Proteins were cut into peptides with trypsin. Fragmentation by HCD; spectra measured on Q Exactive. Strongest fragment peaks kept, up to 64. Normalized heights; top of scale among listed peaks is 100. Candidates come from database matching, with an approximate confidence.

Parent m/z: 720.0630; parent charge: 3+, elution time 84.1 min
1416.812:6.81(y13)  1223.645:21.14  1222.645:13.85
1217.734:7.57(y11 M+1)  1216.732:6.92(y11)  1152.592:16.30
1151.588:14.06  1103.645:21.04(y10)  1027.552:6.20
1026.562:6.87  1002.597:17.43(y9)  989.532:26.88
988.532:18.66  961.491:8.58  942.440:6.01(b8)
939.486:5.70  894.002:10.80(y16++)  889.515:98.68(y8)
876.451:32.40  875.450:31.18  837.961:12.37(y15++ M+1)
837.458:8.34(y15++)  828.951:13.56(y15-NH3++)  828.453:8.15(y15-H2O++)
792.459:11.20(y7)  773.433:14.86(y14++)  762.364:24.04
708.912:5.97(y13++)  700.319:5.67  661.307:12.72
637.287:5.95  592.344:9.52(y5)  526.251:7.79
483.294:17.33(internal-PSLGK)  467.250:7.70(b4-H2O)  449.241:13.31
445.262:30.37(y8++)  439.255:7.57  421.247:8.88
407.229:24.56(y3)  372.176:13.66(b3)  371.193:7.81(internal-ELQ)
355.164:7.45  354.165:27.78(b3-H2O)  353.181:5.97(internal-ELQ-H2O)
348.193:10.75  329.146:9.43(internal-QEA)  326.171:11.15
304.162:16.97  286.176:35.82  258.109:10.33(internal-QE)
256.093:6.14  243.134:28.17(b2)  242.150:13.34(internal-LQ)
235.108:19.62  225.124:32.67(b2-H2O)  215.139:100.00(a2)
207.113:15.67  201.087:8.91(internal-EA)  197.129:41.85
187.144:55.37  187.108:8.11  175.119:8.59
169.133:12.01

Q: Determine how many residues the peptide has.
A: The peptide is 19 residues long.

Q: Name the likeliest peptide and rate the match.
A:
1. ELELQEAELTLPSLGKPYK, 99%
Another precursor seems to contribute: TLAYIITELDER (2+, m/z 718.89): y1 175.12, b3 286.18, y2 304.16, b4 449.24, y6 762.36, y7 875.45, y8 988.53, y9 1151.59